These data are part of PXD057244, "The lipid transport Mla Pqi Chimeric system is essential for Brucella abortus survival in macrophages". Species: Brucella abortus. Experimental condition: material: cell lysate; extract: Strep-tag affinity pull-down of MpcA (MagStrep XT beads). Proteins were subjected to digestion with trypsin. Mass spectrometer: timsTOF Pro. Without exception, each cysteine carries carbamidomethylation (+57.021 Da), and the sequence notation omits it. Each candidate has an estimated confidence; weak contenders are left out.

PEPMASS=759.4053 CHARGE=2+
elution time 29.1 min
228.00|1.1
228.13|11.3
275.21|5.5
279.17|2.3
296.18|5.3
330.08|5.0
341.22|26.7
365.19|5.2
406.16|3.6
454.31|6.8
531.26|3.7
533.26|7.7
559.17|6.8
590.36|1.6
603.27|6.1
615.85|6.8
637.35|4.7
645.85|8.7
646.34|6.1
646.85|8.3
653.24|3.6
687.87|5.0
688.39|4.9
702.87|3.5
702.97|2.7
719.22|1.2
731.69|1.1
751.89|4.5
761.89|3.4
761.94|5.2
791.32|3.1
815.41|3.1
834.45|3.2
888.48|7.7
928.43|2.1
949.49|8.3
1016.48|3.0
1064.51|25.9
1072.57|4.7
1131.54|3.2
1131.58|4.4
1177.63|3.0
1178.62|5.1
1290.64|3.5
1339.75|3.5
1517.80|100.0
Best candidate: INLIDDEDTITKK [0.99]
PTMs: none | Mass error: -1.6 ppm | Share of listed intensity explained: 59% | Bond coverage: 8 of 12 | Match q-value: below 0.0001 | Protein match: Tryptophan--tRNA ligase (trpS, Q57FN2) | Position in protein: 259-271 | Organism: Brucella abortus | Precursor neutral mass: 1516.796 Da
Marked peaks:
275.21	y2
834.45	y7
949.49	y8
1064.51	y9
645.85	y11²⁺
702.87	y12²⁺
228.13	b2
341.22	b3
454.31	b4
928.43	b8
688.39	y6-NH3
1517.80	parent